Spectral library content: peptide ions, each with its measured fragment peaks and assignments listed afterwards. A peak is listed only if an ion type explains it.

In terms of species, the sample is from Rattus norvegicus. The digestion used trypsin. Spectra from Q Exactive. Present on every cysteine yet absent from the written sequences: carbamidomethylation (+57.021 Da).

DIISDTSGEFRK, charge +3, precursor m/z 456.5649
102.055 2 imm. E
120.081 6 imm. F
129.102 3 y1-H2O
130.086 2 y1-NH3
147.113 4 y1
175.071 4 internal SD-CO
189.087 3 internal TS
199.180 4 internal II-CO
201.123 100 a2
203.066 8 internal SD
227.175 1 internal II
229.118 13 b2
286.103 3 internal SDT-H2O
298.140 2 internal ISD-H2O
304.113 3 internal SDT
316.150 2 internal ISD
450.282 7 y3
579.327 3 y4
619.321 1 y5-NH3
636.346 20 y5
705.362 2 y6-H2O
723.377 25 y6
824.425 18 y7
921.439 5 y8-H2O
939.451 25 y8
1008.472 12 y9-H2O
1026.483 51 y9
1121.565 2 y10-H2O
1139.567 13 y10
Certainty: firm

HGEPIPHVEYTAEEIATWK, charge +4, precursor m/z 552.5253
159.091 51 imm. W
173.092 12 internal TA
195.089 25 b2
201.087 8 internal AE
235.121 11 internal PH
260.139 10 internal TW-CO
288.134 15 internal TW
306.119 15 b3-H2O
316.163 10 b6²⁺
324.130 39 b3
333.192 52 y2
421.186 8 b4
463.232 8 internal PHVE
487.265 19 y4-H2O
505.277 100 y4
534.267 56 b5
618.362 41 y5
729.386 13 y6-H2O
740.385 16 a7
747.403 37 y6
768.379 24 b7
858.432 13 y7-H2O
876.443 30 y7
996.491 8 b9
1260.601 64 b11
1331.639 31 b12
1442.659 8 b13-H2O
Certainty: firm

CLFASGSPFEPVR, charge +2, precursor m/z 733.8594
120.081 20 imm. F
133.043 13 a1
159.076 3 internal AS
175.119 9 y1
191.118 4 internal FA-CO
219.113 4 internal FA
246.127 100 a2
261.159 3 internal LF
274.122 54 b2
306.145 2 internal FAS
332.195 2 internal LFA
354.214 4 y3-NH3
371.240 20 y3
372.705 2 y6²⁺
374.171 1 internal PFE
393.197 3 a3
403.179 2 b3-H2O
421.190 39 b3
479.246 1 y9-H2O²⁺
492.226 3 b4
500.283 3 y4
744.402 33 y6
831.439 11 y7
888.457 40 y8
957.476 4 y9-H2O
975.488 70 y9
1046.526 63 y10
1175.578 3 y11-H2O
1193.594 85 y11
Certainty: firm